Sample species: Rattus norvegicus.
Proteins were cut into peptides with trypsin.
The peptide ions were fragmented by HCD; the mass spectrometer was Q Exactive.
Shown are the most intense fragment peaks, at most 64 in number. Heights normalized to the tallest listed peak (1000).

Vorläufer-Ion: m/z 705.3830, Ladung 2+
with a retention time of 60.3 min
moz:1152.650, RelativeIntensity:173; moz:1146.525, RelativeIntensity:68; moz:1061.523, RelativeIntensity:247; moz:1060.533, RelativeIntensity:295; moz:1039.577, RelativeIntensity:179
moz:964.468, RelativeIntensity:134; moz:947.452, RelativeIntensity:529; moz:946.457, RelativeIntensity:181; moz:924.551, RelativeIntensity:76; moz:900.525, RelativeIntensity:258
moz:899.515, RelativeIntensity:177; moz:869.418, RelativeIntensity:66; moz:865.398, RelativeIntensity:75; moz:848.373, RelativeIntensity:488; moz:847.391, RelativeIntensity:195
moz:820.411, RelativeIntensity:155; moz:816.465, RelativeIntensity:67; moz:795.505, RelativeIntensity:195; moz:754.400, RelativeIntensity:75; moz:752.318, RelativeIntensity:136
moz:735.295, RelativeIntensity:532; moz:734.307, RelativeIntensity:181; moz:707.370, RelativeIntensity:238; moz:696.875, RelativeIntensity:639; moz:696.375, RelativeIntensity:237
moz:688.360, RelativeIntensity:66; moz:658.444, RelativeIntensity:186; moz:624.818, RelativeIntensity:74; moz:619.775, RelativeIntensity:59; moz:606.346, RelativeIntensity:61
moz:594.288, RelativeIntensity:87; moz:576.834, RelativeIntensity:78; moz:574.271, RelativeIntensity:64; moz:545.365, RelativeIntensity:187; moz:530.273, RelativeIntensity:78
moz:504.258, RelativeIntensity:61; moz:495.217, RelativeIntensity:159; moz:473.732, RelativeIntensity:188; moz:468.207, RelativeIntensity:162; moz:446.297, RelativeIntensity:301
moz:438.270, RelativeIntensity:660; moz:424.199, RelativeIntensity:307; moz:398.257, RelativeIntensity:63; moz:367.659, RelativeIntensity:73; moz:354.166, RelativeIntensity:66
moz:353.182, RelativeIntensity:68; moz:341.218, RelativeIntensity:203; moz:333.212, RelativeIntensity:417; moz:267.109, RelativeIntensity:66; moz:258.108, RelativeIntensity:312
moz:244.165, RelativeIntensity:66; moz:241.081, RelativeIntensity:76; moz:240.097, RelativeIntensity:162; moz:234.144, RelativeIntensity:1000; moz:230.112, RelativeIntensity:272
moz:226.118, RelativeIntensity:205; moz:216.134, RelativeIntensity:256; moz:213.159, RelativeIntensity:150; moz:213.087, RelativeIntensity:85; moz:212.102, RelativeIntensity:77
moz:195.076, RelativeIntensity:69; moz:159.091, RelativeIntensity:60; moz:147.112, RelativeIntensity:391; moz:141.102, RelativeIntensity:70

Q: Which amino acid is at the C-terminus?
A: K, lysine.

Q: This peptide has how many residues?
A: Residues: 12.

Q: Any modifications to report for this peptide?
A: The answer is no.

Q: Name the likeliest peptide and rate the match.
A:
  QELDEHIVIVSK, 0.99

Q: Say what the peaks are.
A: 234.144 = y2+; 696.875 = precursor-NH3++; 735.295 = b6-NH3+; 947.452 = b8-NH3+; 848.373 = b7-NH3+; 333.212 = y3+; 147.112 = y1+; 258.108 = b2+; 424.199 = b7-H2O++; 446.297 = y4+; 1060.533 = b9-NH3+; 230.112 = a2+; 216.134 = y2-H2O+; 696.375 = precursor-H2O++; 795.505 = y7+; 847.391 = b7-H2O+; 473.732 = b8-H2O++; 545.365 = y5+; 658.444 = y6+; 946.457 = b8-H2O+; 734.307 = b6-H2O+; 1039.577 = y9+; 1152.650 = y10+; 468.207 = b4-H2O+; 240.097 = b2-H2O+; 495.217 = int LDEH; 213.159 = int IV; 752.318 = b6+; 964.468 = b8+; 576.834 = y10++; 530.273 = b9-H2O++; 241.081 = b2-NH3+; 924.551 = y8+; 865.398 = b7+; 367.659 = b6-H2O++; 353.182 = b3-H2O+; 354.166 = b3-NH3+; 267.109 = int EH; 398.257 = y7++

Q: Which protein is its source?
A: Senataxin (Setx, A0A8I5ZYQ6), residues 2087 to 2098; it is shared, with other genes numbering 1.

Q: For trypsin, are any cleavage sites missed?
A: It has none.

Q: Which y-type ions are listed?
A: y1, y2, y3, y4, y5, y6, y7, y8, y9 and y10.

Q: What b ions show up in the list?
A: b2, b6, b7 and b8.